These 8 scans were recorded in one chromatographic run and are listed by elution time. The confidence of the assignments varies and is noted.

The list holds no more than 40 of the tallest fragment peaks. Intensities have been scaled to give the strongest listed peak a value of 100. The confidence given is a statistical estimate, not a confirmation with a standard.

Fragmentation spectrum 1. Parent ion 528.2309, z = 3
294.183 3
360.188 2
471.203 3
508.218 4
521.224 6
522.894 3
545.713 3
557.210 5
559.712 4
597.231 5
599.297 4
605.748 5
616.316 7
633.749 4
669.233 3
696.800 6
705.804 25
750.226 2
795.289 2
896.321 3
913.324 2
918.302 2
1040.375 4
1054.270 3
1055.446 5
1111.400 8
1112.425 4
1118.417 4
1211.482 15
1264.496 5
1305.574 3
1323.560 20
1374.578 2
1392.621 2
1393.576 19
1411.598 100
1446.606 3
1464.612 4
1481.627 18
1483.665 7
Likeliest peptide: TASLVAGAQDQGHFK and an iron(III) ion in place of three protons (+52.911 Da), position not fixed by the fragments (0.90)
Assigned peaks: 294.183 y2 +FK; 616.316 y5 +QGH; 1040.375 y9; 1111.400 y10 +A; 605.748 y11^2+ +V; 1323.560 y12 +L; 705.804 y13^2+ +S; 1481.627 y14 +A; 599.297 y5-17; 597.231 y11-17^2+; 1305.574 y12-18; 1393.576 y13-17; 696.800 y13-18^2+; 1464.612 y14-17

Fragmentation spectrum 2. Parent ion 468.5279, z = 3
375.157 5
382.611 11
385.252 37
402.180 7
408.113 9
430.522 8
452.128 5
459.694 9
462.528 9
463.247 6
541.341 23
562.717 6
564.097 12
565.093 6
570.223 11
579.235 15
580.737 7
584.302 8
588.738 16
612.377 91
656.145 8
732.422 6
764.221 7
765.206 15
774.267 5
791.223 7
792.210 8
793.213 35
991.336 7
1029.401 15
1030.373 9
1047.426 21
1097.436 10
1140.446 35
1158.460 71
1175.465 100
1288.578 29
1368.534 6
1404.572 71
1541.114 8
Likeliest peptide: DLEEDHAGVPLR with an iron(III) ion in place of three protons (+52.911 Da); the site is not settled (0.40)
Assigned peaks: 385.252 y3 +PLR; 541.341 y5 +GV; 612.377 y6 +A; 1175.465 y10

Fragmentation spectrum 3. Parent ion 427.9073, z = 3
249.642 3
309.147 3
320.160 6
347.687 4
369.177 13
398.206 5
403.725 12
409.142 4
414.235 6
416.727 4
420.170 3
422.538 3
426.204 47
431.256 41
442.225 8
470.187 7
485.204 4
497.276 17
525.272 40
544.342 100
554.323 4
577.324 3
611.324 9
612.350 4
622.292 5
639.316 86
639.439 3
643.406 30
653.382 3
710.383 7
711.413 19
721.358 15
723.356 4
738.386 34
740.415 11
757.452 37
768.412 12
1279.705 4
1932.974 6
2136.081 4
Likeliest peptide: RPDGVNVINIGK (0.90)
PTMs: none
Monoisotopic mass: 1280.7201 Da
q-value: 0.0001
Cleavage: one end was not made by the enzyme
Assigned peaks: 431.256 y4; 544.342 y5 +I; 643.406 y6 +V; 757.452 y7 +N; 426.204 b4; 525.272 b5 +V; 639.316 b6 +N; 320.160 b6^2+; 738.386 b7 +V; 414.235 y4-17; 740.415 y7-17; 622.292 b6-17; 721.358 b7-17; 497.276 a5; 710.383 a7

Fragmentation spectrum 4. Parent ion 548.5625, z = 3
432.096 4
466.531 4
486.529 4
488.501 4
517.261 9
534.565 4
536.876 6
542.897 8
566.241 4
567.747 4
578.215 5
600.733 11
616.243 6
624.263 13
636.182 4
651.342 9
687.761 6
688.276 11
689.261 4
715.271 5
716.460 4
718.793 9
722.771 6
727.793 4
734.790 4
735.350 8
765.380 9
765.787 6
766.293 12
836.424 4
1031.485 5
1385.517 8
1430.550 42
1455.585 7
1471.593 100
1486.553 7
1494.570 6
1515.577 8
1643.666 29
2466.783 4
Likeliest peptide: ITTEDPAAGFAPDTGK with an iron(III) ion in place of three protons (+52.911 Da) (unlocalised) (0.40)
Assigned peaks: 517.261 y5; 715.271 y14^2+; 765.787 y15^2+ +T; 542.897 precursor-17^3+; 1643.666 precursor

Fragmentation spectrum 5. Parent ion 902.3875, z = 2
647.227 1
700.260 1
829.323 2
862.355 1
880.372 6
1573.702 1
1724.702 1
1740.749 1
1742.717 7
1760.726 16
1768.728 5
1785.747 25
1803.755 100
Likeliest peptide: ETAQLEAQAYELEQK + an iron(III) ion in place of three protons (+52.911 Da) (site open) (0.40)
Assigned peaks: 1573.702 y13; 1803.755 precursor

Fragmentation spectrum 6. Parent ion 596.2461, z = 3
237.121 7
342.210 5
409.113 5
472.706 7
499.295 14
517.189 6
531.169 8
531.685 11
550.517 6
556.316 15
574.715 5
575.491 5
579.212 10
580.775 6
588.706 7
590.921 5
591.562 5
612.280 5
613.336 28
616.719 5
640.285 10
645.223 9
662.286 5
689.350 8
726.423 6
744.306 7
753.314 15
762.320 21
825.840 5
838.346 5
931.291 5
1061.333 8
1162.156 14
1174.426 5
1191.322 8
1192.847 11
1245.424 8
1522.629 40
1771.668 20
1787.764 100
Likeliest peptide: TYEDGLEAELGGPGAVR with an iron(III) ion in place of three protons (+52.911 Da) (unlocalised) (0.40)
Assigned peaks: 499.295 y5; 556.316 y6 +G; 613.336 y7 +G; 726.423 y8 +L; 1522.629 y15; 1061.333 b9; 1174.426 b10 +L; 753.314 y15-17^2+; 237.121 a2

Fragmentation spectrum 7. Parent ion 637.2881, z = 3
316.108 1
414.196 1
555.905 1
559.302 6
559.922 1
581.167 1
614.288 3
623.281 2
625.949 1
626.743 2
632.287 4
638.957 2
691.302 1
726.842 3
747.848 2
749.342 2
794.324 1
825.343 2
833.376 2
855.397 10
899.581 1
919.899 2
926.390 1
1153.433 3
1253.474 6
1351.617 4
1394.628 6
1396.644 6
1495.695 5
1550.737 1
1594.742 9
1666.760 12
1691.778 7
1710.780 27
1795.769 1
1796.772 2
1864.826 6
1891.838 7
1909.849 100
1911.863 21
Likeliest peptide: AEDVTPTTVADVVPESVK with an iron(III) ion in place of three protons (+52.911 Da); the site is not settled (0.40)
Assigned peaks: 559.302 y5; 1394.628 y13; 1495.695 y14 +T; 1594.742 y15 +V; 855.397 y16^2+ +D; 919.899 y17^2+ +E; 316.108 b3 +AED; 1153.433 b11; 1691.778 y16-18; 1909.849 precursor

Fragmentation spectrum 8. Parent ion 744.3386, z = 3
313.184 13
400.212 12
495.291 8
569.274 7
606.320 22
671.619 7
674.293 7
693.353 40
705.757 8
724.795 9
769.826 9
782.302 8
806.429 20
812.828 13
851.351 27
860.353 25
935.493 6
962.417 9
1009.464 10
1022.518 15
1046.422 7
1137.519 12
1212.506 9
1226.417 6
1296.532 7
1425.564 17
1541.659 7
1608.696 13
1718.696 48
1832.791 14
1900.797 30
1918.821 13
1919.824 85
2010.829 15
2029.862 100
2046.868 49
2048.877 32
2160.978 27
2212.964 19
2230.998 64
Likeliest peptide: AIQSIVGDSAVDSELSPAYQK with an iron(III) ion in place of three protons (+52.911 Da); the site is not settled (0.90)
Assigned peaks: 606.320 y5; 693.353 y6 +S; 806.429 y7 +L; 935.493 y8 +E; 1022.518 y9 +S; 1137.519 y10 +D; 569.274 y10^2+; 1718.696 y16; 1918.821 y18 +SI; 2046.868 y19 +Q; 313.184 b3 +AIQ; 400.212 b4 +S; 1296.532 b13; 1425.564 b14 +E; 851.351 y16-17^2+; 1900.797 y18-18; 2029.862 y19-17; 495.291 b5-18; 2230.998 precursor

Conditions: Species sampled: Periconia digitata. Proteomic data were generated to support genome annotation of the fungus Periconia digitata, grown in several liquid media. Mycelium proteins were extracted sequentially with different buffers and analysed by LC-MS/MS. Experimental condition: strain: Y3 (CNCM I-4278); material: mycelium. The protein sample was treated with trypsin for digestion. Instrument used: timsTOF Pro.